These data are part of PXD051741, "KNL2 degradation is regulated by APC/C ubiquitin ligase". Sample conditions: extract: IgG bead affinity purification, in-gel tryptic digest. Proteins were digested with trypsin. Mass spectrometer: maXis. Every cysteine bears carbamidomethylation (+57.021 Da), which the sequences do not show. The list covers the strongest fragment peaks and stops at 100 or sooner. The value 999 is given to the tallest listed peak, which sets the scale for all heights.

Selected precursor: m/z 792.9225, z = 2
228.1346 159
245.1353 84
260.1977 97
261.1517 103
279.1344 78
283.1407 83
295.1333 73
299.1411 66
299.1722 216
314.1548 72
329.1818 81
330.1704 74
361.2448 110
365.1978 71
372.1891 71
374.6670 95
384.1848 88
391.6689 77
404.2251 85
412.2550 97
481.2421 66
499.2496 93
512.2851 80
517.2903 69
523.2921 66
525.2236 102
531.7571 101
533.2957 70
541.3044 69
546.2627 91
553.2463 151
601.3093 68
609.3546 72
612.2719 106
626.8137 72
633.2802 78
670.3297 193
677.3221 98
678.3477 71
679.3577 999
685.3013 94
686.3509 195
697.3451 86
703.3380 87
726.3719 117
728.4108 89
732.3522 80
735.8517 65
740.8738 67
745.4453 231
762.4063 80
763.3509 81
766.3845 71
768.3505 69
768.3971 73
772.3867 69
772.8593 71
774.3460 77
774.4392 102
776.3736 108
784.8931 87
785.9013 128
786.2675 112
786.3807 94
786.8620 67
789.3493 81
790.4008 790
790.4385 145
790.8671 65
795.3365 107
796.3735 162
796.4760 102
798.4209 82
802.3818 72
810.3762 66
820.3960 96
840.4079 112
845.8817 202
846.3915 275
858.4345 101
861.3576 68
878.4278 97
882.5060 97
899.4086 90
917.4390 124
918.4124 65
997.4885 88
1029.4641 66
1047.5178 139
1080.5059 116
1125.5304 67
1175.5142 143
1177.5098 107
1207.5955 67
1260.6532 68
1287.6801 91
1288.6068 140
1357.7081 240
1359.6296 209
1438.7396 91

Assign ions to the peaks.
260.1977 y(2) +IK
361.2448 y(3) +T
745.4453 y(7)
882.5060 y(8) +H
523.2921 y(9)²⁺ +Y
1260.6532 y(11) +TN
1357.7081 y(12) +P
679.3577 y(12)²⁺
228.1346 b(3) +GGI
703.3380 b(7)
840.4079 b(8) +H
1125.5304 b(11) +GEV
1438.7396 b(14) +VTI
728.4108 y(7)-NH3
1207.5955 b(12)-NH3

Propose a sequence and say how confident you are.
GGIPTNYHGEVVTIK
Posterior probability: 99%
Not ruled out: none

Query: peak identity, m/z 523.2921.
The ion observed at m/z 523.2921 is y(9)²⁺. It represents the last 9 residues (YHGEVVTIK), charge 2+.

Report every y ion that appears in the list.
y2, y3, y7, y8, y9, y11 and y12.